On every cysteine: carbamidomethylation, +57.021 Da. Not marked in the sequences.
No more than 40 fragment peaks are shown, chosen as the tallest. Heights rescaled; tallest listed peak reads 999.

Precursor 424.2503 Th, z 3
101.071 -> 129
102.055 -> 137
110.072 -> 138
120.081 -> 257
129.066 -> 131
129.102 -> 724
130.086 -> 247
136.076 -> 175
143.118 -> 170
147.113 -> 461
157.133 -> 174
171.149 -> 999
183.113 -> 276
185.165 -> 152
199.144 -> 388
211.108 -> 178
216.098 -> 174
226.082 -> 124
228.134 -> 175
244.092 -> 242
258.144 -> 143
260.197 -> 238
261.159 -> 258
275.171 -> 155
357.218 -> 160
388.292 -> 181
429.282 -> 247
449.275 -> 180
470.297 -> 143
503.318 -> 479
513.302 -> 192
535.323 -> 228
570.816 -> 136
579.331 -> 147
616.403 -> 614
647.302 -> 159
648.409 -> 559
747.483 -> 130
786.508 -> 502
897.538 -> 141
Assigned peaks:
mz,ion
147.113,y(1)
260.197,y(2)
388.292,y(3)
503.318,y(4)
616.403,y(5)
786.508,y(7)
579.331,y(10)²⁺
228.134,b(2)
129.102,y(1)-H2O
130.086,y(1)-NH3
897.538,y(8)-NH3
449.275,y(8)-NH3²⁺
513.302,y(9)-H2O²⁺
570.816,y(10)-NH3²⁺
211.108,b(2)-NH3
470.297,internal LLDK
101.071,imm. Q
102.055,imm. E
Sequences that fit:
  LNEQGLLDKLK, probability 0.99
Modifications: none | Formula: C56H99N15O18 | Bonds covered: 8 of 10 | Measured neutral mass: 1269.729 Da

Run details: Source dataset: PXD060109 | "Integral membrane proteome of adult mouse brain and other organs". The sample comes from Mus musculus. Experimental condition: genotype: wild type; material: forebrain; extract: integral membrane fraction (carbonate-extracted); time: adult. The proteins underwent trypsin digestion.